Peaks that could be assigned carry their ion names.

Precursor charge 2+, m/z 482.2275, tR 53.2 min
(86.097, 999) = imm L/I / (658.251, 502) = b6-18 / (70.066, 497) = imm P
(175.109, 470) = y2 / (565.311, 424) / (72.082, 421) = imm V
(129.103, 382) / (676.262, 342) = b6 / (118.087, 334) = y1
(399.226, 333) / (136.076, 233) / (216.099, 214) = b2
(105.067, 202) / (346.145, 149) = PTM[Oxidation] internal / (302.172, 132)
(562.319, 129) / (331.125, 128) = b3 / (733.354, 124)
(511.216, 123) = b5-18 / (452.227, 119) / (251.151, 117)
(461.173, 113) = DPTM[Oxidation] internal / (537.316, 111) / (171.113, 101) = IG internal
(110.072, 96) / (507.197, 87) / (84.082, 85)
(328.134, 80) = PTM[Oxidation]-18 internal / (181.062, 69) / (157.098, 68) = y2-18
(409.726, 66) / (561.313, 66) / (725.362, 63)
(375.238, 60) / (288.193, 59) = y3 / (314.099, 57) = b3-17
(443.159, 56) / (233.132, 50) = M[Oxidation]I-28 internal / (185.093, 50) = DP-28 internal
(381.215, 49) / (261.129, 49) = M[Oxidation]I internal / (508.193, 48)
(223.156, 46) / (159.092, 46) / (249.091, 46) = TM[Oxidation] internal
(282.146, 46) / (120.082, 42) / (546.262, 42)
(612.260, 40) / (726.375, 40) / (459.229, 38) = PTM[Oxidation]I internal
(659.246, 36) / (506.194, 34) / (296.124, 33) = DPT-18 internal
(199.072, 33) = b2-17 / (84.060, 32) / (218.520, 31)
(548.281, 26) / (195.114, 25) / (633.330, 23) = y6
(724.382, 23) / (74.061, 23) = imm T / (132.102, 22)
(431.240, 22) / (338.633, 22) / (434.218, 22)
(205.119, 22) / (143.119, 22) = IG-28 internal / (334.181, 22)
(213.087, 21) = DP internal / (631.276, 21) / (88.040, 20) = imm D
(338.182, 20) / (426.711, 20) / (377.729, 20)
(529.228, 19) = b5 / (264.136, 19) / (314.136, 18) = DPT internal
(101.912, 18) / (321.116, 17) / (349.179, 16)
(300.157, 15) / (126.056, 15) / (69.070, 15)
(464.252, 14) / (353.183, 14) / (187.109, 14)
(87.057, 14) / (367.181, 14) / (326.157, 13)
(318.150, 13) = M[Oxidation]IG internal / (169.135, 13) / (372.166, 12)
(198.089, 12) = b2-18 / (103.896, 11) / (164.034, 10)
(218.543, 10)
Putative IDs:
1. SQDPTM[Oxidation]IGV [high]
Theoretical neutral mass: 962.4379 Da | Matched intensity: 56% | Bond coverage: 6 of 8 | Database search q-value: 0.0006 | Protein match: 26S proteasome non-ATPase regulatory subunit 5 (PSMD5, Q16401) | Organism: Homo sapiens
Likely co-fragmented peptide: KM[Oxidation]DDPDYWRTV, 3+, precursor 481.22. Ions: 375.238 [y3] | 506.194 [b4] | 561.313 [y4] | 724.382 [y5]

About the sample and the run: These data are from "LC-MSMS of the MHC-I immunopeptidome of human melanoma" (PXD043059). The analysed material came from Homo sapiens. Sample conditions: extract: MHC class I immunoprecipitated peptides. No protease was added before measurement. The spectra were recorded on orbitrap.